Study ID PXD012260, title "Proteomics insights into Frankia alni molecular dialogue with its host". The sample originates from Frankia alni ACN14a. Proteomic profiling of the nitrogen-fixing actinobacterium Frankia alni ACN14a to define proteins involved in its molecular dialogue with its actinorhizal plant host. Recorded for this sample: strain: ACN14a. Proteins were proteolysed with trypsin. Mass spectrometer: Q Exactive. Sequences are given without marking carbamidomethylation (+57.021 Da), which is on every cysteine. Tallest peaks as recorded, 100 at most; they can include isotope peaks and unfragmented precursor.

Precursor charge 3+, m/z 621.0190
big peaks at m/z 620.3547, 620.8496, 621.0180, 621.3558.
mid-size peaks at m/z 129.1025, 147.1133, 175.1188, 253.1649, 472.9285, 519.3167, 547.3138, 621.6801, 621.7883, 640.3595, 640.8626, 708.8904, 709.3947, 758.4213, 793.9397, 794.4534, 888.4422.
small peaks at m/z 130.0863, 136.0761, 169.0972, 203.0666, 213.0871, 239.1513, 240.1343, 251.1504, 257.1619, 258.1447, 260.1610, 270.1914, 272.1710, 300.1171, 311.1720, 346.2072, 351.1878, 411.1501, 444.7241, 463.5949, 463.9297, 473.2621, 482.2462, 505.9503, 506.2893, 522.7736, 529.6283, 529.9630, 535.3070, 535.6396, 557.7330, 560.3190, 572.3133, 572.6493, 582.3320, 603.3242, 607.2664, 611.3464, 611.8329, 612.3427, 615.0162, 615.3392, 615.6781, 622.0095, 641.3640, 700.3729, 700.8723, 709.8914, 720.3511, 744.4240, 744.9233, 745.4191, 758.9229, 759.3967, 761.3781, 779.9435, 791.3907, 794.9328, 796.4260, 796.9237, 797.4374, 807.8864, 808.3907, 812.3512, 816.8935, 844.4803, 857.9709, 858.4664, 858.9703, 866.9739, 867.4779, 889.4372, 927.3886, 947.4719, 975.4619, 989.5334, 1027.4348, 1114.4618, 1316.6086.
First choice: LRPTILREGQDHVAQK
Estimated confidence: 90%
Modifications: none
Elemental formula: C80H137N27O24
Theoretical neutral mass: 1860.0330 Da
Matched intensity: 44%
Cleavages seen: 6 of 15
Measured neutral mass: 1860.035 Da
Order not fixed by the main ion series: L1-R2, P3-D11
Assignments:
y1-H2O	129.1025
y1-NH3	130.0863
y1	147.1133
b3-H2O^2	175.1188
b2-NH3	253.1649
y2-H2O	257.1619
y2-NH3	258.1447
b2	270.1914
y3	346.2072
y5	582.3320
prec-H2O^3	615.0162
prec-NH3^3	615.3392
prec-NH3^3+i	615.6781
prec^3	621.0180
prec^3+i	621.3558
b11^2	640.3595
b11^2+i	640.8626
b11^2+2i	641.3640
b12-NH3^2	700.3729
b12-NH3^2+i	700.8723
b12^2	708.8904
b12^2+i	709.3947
b12^2+2i	709.8914
b13^2	758.4213
b13^2+i	758.9229
b14^2	793.9397
y14^2	796.4260
y14^2+i	796.9237
b15^2	857.9709
b15^2+i	858.4664
b15^2+2i	858.9703
Apparently also in the isolation window: RGHPVPDSEPAISDETR (3+, m/z 621.64): b3 351.1878, y5 607.2664, y6 720.3511, y7 791.3907, y8 888.4422, b9 975.4619